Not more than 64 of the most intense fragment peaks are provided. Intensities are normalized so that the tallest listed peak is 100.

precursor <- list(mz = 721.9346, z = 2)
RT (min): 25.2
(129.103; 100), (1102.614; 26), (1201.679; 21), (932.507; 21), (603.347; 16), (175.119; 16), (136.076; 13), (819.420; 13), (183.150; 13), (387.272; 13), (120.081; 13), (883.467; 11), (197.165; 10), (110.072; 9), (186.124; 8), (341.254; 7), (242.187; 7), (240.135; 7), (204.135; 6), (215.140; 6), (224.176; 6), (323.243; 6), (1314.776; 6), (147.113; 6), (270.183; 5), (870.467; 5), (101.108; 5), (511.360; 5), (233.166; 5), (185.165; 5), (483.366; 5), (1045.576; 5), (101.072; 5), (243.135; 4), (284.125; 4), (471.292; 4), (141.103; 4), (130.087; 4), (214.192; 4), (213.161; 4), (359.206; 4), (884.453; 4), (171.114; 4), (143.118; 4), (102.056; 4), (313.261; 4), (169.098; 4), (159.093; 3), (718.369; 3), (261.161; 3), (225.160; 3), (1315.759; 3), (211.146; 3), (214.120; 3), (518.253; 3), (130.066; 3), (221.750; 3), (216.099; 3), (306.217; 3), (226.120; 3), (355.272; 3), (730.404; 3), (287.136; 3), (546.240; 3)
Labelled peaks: y(1) +R = 175.119, y(3) +IV = 387.272, y(5) +TD = 603.347, y(6) +D = 718.369, y(7) +T = 819.420, y(8) +L = 932.507, y(10) +GI = 1102.614, y(11) +V = 1201.679, y(12) +L = 1314.776, b(2) +KL = 242.187, b(3) +V = 341.254, b(5) +GI = 511.360, b(9)(2+) = 471.292, b(2)-H2O = 224.176, b(2)-NH3 = 225.160, b(3)-H2O = 323.243, a(1) = 101.108, a(2) = 214.192, a(3) = 313.261, a(5) = 483.366, int LVG = 270.183
Assignment: KLVGILTDTDIVR
Certainty: confident
Calculated monoisotopic mass: 1441.8504 Da
Matched intensity: 39%
Backbone bonds with an ion: 10 of 12
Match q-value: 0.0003
Taxon: Nitrospira moscoviensis
Residues the ladder does not order: G4-I5, I11-V12

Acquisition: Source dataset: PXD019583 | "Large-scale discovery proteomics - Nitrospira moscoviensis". This sample is of Nitrospira moscoviensis origin. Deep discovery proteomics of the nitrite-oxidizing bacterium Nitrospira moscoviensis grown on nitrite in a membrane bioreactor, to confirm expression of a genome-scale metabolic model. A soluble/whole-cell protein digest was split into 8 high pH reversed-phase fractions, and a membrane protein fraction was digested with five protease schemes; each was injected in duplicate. Sample conditions: strain: M-1; genome: NZ_CP011801.1; material: cells; medium: NOB mineral salts medium with nitrite; setting: membrane bioreactor, steady state; extract: membrane protein fraction (DDM solubilised). Proteolytic enzyme: trypsin. The instrument was Q Exactive.